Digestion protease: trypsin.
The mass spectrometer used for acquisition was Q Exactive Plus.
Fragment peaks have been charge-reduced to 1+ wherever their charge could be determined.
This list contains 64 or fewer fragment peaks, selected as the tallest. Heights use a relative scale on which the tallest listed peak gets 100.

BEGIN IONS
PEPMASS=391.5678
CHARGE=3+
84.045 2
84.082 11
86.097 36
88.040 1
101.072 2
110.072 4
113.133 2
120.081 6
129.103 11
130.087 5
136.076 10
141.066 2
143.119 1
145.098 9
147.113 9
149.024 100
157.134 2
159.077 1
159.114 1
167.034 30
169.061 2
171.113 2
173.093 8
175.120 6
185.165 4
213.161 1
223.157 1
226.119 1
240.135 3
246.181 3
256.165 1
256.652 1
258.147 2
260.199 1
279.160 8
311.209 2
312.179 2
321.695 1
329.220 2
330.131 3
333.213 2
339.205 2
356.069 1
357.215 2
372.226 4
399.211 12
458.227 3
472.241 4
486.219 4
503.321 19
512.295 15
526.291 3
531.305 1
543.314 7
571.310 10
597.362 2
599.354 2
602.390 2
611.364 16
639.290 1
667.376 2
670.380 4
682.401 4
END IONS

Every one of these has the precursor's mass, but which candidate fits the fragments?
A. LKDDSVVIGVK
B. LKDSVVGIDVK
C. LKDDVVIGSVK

(C)
The number of matched b and y ions is 4 for A, 6 for B and 9 for C.

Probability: 0.99
Identified fragments: 84.082 = imm K-NH3 | 86.097 = imm L/I | 88.040 = imm D | 129.103 = y1-H2O | 130.087 = y1-NH3 | 147.113 = y1 | 240.135 = int. IGS-H2O | 246.181 = y2 | 258.147 = int. IGS | 329.220 = a3 | 330.131 = int. DDV | 333.213 = y3 | 339.205 = b3-H2O | 357.215 = b3 | 372.226 = y4-H2O | 458.227 = int. KDDV | 472.241 = b4 | 503.321 = y5 | 543.314 = a5 | 571.310 = b5 | 602.390 = y6 | 670.380 = b6